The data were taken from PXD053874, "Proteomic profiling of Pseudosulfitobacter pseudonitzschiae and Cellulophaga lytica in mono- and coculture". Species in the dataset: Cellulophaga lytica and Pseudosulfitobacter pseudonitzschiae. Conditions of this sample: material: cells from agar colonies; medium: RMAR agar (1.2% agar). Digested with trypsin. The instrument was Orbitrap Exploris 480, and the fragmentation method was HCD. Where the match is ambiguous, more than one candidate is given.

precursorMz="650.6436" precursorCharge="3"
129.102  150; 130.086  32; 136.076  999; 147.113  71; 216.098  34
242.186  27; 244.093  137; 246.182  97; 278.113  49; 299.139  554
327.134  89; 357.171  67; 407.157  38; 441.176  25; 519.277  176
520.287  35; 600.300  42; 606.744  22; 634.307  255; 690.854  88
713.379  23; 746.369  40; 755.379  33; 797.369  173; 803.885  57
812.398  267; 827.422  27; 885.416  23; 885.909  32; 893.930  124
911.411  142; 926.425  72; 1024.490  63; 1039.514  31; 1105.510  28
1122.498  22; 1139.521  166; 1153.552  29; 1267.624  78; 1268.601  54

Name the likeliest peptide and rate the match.
1) YYNELKDINYDGSEVK (0.99)

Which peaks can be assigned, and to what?
147.11: y1, 246.18: y2, 519.28: y5, 634.31: y6, 797.37: y7, 911.41: y8, 1024.49: y9, 1139.52: y10, 1267.62: y11, 690.85: y12^2+, 755.38: y13^2+, 812.40: y14^2+, 893.93: y15^2+, 327.13: b2, 441.18: b3, 926.43: b7, 1039.51: b8, 1153.55: b9, 129.10: y1-18, 130.09: y1-17, 1122.50: y10-17, 746.37: y13-18^2+, 803.89: y14-17^2+, 885.42: y15-17^2+, 299.14: a2, 216.10: int. NE-28, 242.19: int. LK, 244.09: int. NE, 278.11: int. YN, 407.16: int. YNE, 136.08: imm. Y

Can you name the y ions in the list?
y1, y2, y5, y6, y7, y8, y9, y10, y11, y12, y13, y14 and y15.

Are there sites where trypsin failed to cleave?
1 (after K6).

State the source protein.
Tetratricopeptide TPR_1 repeat-containing protein (Celly_2415, F0RHG6, Cellulophaga lytica), residues 172 to 187.

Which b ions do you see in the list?
b2, b3, b7, b8 and b9.